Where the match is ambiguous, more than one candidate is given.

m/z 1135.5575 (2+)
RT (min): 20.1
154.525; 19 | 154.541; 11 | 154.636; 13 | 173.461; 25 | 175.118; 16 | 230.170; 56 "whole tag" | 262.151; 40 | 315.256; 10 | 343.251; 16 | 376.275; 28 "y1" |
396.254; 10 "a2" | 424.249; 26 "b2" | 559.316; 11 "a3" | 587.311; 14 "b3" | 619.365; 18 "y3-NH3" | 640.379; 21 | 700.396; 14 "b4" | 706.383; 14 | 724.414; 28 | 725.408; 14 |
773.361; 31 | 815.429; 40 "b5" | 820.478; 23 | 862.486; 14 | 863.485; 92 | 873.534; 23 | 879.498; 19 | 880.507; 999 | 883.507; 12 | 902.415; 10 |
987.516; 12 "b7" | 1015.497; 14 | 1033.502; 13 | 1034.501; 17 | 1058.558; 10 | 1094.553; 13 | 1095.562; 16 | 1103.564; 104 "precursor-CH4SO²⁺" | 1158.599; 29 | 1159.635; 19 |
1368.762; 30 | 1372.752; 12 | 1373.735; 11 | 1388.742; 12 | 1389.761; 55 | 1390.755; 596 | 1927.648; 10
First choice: [TMT6plex]-GHYLN[Deamidated]ATAGTC[Carbamidomethyl]EEM[Oxidation]IK[TMT6plex] - 40%; [TMT6plex]-GHYLN[Deamidated]ATAGTC[Carbamidomethyl]EEM[Oxidation]LK[TMT6plex] - 40%; something else - 20%
Observed mass: 2269.100 Da

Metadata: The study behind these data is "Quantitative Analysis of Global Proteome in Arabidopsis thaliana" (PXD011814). Sample origin: Arabidopsis thaliana. Sample details: material: seedling. Protease: trypsin. Spectra were recorded on Q Exactive using HCD fragmentation.